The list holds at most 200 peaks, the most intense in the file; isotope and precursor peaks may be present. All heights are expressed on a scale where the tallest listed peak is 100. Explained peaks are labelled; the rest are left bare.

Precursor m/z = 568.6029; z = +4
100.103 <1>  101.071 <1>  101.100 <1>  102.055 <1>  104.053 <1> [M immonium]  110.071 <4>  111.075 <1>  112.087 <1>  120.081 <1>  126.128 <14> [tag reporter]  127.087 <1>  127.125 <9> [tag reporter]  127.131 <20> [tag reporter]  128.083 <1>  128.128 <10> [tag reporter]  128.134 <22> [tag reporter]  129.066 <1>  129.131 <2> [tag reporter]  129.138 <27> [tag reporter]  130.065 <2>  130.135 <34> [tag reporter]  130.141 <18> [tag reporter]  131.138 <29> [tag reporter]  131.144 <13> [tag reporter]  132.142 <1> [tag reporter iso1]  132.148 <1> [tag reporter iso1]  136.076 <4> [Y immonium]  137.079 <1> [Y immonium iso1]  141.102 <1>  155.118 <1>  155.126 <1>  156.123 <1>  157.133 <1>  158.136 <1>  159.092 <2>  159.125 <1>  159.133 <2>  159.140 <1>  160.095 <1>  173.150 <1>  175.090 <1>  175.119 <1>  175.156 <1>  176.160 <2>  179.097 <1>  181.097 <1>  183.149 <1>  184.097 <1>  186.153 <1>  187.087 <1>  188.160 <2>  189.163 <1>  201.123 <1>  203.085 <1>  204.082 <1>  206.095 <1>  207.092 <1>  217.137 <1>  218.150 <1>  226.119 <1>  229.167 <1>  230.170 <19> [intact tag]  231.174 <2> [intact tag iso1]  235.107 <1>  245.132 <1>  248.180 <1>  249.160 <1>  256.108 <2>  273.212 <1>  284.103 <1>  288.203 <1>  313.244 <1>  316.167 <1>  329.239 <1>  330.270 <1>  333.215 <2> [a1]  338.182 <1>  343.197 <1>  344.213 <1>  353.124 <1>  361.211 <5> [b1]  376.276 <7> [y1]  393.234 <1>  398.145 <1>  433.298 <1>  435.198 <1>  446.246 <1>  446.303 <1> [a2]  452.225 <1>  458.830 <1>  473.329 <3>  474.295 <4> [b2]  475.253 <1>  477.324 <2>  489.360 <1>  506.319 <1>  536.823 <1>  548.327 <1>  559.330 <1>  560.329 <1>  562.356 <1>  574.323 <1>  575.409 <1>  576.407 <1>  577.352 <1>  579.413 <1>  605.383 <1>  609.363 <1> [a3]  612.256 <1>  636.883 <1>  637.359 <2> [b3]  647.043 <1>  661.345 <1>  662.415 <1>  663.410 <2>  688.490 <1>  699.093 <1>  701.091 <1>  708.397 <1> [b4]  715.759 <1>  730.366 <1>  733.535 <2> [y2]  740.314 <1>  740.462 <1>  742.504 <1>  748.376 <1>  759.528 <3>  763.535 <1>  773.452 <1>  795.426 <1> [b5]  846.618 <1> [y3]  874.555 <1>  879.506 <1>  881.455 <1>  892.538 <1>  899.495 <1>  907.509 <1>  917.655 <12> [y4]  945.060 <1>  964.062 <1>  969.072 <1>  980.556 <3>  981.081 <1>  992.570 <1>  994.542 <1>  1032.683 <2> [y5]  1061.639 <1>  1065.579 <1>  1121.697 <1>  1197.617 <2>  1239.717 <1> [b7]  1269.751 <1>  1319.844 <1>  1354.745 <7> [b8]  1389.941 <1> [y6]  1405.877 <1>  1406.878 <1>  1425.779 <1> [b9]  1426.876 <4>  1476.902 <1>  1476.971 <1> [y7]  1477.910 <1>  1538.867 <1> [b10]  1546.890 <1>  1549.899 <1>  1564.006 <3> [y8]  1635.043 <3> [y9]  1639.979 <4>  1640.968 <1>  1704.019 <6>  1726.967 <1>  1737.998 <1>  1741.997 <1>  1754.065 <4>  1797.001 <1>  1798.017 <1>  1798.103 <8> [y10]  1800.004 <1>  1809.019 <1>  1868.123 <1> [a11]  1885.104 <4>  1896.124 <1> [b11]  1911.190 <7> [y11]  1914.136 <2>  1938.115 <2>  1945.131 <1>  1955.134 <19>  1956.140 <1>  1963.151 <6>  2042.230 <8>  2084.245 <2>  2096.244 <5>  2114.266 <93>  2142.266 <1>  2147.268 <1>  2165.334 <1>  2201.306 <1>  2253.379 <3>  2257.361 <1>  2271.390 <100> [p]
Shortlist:
1. (tmt)-MIYASSK(tmt)DAIK(tmt)K(tmt) (99%)
Mods: a TMT 6/10/11-plex tag on the N-terminus, a TMT 6/10/11-plex tag on K7, a TMT 6/10/11-plex tag on K11 and a TMT 6/10/11-plex tag on K12 | Molecular formula: C92[13C]16H183N19[15N]4O26S | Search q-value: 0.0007 | Measured neutral mass: 2270.382 Da | Order taken from the database: none

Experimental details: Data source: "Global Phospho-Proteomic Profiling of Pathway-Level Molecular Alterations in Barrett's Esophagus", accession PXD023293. Sample: Homo sapiens. The sample: material: esophageal biopsy; multiplexed: Barrett's esophagus, paired adjacent normal and non-Barrett's control biopsies. Enzyme used for proteolysis: trypsin. Instrument used: Q Exactive HF-X. Fragment peaks have been charge-reduced to 1+ wherever their charge could be determined.